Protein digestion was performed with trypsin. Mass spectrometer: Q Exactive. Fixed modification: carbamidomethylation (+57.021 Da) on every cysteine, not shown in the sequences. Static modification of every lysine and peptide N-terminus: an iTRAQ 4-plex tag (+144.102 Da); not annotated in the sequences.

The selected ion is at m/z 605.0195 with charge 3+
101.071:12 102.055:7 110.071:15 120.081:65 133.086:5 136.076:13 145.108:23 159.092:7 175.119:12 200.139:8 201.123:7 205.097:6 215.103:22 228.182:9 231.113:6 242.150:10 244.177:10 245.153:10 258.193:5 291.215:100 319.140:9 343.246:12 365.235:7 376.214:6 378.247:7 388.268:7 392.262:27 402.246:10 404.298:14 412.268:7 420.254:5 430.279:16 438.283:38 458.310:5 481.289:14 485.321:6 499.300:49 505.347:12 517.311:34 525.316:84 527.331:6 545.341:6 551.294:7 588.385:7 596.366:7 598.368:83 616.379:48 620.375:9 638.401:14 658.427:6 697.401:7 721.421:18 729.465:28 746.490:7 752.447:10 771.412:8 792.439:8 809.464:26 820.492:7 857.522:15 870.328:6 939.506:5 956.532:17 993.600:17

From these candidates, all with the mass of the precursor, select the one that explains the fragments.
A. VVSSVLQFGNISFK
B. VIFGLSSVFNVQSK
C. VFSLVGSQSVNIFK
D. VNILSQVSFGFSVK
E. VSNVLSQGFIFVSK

A, that is, VVSSVLQFGNISFK.

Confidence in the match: 99%
Ion assignments:
immonium Q	101.071
immonium F	120.081
intact tag	145.108
int. IS	201.123
int. FG	205.097
int. LQ	242.150
b(1)+	244.177
y(1)+	291.215
int. FGN	319.140
b(2)+	343.246
b(3)-H2O+	412.268
b(3)+	430.279
y(2)+	438.283
b(4)-H2O+	499.300
b(4)+	517.311
y(3)+	525.316
a(5)+	588.385
b(5)-H2O+	598.368
b(5)+	616.379
y(4)+	638.401
b(6)+	729.465
y(5)+	752.447
y(6)-NH3+	792.439
y(6)+	809.464
b(7)+	857.522
y(7)-NH3+	939.506
y(7)+	956.532